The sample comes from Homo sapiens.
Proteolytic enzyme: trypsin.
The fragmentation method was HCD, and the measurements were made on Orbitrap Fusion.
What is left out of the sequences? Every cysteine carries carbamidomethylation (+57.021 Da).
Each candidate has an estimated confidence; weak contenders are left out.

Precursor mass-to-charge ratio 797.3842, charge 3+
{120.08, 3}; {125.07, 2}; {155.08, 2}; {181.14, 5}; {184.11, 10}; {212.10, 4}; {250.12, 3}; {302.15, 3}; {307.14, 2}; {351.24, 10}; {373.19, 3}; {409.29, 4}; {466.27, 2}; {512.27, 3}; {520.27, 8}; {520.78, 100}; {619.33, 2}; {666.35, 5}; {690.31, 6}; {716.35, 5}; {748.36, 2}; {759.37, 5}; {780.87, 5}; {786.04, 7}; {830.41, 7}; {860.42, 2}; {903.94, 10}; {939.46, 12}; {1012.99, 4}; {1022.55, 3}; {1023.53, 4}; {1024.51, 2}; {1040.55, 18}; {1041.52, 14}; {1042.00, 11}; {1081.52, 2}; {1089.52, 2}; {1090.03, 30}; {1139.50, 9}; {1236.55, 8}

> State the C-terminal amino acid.
Arginine (R).

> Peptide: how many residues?
21 residues.

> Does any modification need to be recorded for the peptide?
Yes, it has a heavy SILAC label on R14 and a heavy SILAC label on R21.

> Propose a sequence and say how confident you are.
NPPGFAFVEFEDPR(+6.02)DAEDAVR(+6.02)
Est. probability: 0.99

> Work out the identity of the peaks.
120.08 imm F, 155.08 int(PG), 181.14 y(1), 184.11 a(2), 212.10 b(2), 302.15 int(PGF), 351.24 y(3), 373.19 int(PGFA), 466.27 y(4), 512.27 y(9)-NH3 2+, 520.78 y(9) 2+, 619.33 int(PGFAFV), 666.35 y(6), 690.31 int(PR(+6.02)DAED), 716.35 y(12) 2+, 759.37 y(20) 3+, 780.87 y(13) 2+, 903.94 y(15) 2+, 939.46 y(16) 2+, 1012.99 y(17) 2+, 1022.55 y(9)-H2O, 1023.53 y(9)-NH3, 1040.55 y(9), 1081.52 y(19)-NH3 2+, 1090.03 y(19) 2+